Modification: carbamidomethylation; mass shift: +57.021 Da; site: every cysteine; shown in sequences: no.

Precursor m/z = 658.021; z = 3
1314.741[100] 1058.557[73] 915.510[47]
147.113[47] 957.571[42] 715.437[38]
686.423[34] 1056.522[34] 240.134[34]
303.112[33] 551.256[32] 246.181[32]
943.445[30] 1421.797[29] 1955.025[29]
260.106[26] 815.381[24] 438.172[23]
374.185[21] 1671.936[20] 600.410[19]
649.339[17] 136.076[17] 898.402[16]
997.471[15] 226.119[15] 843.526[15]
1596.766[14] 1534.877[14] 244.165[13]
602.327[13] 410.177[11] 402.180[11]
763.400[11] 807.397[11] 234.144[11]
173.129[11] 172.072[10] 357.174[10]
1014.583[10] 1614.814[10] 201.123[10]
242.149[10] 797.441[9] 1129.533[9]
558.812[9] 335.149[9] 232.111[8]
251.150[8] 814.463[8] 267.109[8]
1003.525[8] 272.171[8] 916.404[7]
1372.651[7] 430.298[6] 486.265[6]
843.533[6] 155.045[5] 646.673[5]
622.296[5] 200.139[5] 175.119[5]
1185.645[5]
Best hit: GNEHITYTVNKDGIAIVK
Probability: 99%
PTMs: none
Molecular formula: C87H142N24O28
Theoretical neutral mass: 1971.0425 Da
Matched intensity: 40%
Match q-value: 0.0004
Observed mass: 1971.041 Da
Order not fixed by the main ion series: G1-N2, T6-Y7, G13-I14
Peaks accounted for:
ion	m/z
y1+	147.113
y9+	957.571
y7+	715.437
b5+	551.256
y2+	246.181
y13+	1421.797
b7+	815.381
b4+	438.172
y15+	1671.936
y6+	600.410
imm Y	136.076
b8-H2O+	898.402
b9-H2O+	997.471
b15-NH3+	1596.766
y14+	1534.877
a4+	410.177
b15++	807.397
b2+	172.072
int DGIA	357.174
int GIA	242.149
b10+	1129.533
b8+	916.404
b12+	1372.651
y4+	430.298
y8+	843.533
b2-NH3+	155.045

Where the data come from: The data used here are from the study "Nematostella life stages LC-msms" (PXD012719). Sample from Nematostella vectensis. Digestion protease: trypsin. MS instrument: Q Exactive. These are deconvoluted peaks, so an ion of higher charge, the precursor included, can appear at its 1+ m/z.